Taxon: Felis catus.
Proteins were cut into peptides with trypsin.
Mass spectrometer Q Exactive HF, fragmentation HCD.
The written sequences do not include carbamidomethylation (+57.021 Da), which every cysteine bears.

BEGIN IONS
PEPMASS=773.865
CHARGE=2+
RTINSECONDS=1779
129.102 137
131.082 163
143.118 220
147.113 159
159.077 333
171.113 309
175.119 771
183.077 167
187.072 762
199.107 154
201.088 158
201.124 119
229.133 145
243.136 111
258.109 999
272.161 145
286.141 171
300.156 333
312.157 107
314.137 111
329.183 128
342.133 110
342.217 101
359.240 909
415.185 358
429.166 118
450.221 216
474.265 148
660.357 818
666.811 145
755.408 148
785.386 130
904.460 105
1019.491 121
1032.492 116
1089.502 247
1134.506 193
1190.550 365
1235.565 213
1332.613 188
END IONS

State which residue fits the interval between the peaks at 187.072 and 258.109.
The spacing comes out at 71.037. That corresponds to alanine (A), residue mass 71.037.

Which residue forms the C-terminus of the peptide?
The residue is lysine (K).

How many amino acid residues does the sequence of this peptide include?
The peptide has 16 residues.

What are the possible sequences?
  GEAVTGGEADPLSSEK | 99%

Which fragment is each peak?
y1-H2O 129.102 | y1 147.113 | a2 159.077 | b2 187.072 | b3 258.109 | int AVT 272.161 | int EAV 300.156 | int AVTG 329.183 | y4 450.221 | y6 660.357 | y10 1032.492 | y11 1089.502 | y12 1190.550

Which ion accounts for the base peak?
The identity of the m/z 258.109 peak is b3: the first 3 residues (GEA), charge 1+.